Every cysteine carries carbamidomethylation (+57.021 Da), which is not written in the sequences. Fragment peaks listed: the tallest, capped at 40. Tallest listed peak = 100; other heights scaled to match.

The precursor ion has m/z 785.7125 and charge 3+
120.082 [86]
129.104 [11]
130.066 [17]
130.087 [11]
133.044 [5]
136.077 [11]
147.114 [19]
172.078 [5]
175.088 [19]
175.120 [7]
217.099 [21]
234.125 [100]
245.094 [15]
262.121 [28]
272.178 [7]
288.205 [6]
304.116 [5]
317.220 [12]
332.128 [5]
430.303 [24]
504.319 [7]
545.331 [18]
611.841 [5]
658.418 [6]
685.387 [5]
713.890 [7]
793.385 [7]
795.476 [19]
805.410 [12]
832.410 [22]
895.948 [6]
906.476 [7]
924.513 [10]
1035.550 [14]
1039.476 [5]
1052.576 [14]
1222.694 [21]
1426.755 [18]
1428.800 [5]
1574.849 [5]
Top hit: NFSDTGCFGFGIQEHIDLGIK [0.99]
Mods: only the fixed ones; Formula: C105H155N27O33S; Calculated mass: 2354.1001 Da; Precursor mass error: +6.6 ppm; Precursor neutral mass: 2354.116 Da
Ion assignments: immonium F (120.082); y_1-H2O+ (129.104); y_1-NH3+ (130.087); immonium C(cam) (133.044); y_1+ (147.114); a_2+ (234.125); b_2-NH3+ (245.094); b_2+ (262.121); SDT internal (304.116); y_3+ (317.220); b_3-NH3+ (332.128); y_4+ (430.303); y_5+ (545.331); y_11++ (611.841); y_6+ (658.418); y_12++ (685.387); y_13++ (713.890); y_7+ (795.476); y_16++ (895.948); y_8+ (924.513); y_9-NH3+ (1035.550); b_19-H2O++ (1039.476); y_9+ (1052.576); y_11+ (1222.694); y_13+ (1426.755)

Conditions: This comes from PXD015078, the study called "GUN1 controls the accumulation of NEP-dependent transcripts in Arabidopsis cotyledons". Sample from Arabidopsis thaliana. Experimental condition: strain: Col-0; genotype: wild type; material: seedlings (cotyledons); treatment: lincomycin; time: 6 days after sowing; extract: soluble protein fraction. The peptides come from proteins digested with trypsin. Data were collected on Q Exactive.